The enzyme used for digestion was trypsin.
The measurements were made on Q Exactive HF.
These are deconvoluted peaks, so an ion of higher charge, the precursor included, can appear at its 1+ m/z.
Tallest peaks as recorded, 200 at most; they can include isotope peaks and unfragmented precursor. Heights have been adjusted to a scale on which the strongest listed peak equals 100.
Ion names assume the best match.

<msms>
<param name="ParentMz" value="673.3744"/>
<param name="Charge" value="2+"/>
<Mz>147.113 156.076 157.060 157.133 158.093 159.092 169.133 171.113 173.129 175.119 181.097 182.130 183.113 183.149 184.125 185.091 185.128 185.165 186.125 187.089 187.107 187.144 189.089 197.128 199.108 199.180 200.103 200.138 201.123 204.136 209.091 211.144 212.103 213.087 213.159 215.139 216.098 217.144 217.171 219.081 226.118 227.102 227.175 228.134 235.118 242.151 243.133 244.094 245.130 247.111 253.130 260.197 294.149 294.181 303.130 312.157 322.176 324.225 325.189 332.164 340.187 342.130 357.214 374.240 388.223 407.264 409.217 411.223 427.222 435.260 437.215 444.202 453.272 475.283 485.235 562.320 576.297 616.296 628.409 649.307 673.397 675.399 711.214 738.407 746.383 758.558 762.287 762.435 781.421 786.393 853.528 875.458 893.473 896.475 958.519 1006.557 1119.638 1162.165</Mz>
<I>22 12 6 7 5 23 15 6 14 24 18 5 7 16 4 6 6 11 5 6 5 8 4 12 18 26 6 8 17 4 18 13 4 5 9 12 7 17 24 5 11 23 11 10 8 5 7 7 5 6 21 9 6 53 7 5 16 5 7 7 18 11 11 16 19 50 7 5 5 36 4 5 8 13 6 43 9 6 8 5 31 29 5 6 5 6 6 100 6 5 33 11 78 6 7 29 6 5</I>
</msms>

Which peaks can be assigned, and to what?
y1 +K = 147.11, y2 +L = 260.20, y3 +N = 374.24, y4 +T = 475.28, y5 +S = 562.32, y6 +I = 675.40, y7 +S = 762.44, y8 +M = 893.47, y9 +L = 1006.56, y10 +L = 1119.64, b2 +EP = 227.10, b3 +L = 340.19, b4 +L = 453.27, y3-NH3 = 357.21, y8-H2O = 875.46, b2-H2O = 209.09, b3-H2O = 322.18, b4-H2O = 435.26, a2 = 199.11, internal-STN = 303.13, internal-PLL = 324.23, internal-LMS = 332.16

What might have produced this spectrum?
EPLLMSISTNLK (99%)

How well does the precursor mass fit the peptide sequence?
The theoretical m/z is 673.3734, which gives an error of +1.5 ppm.

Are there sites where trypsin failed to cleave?
No site was missed.

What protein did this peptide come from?
CCR4-NOT transcription complex subunit 1 (CNOT1, A5YKK6), residues 1459 to 1470.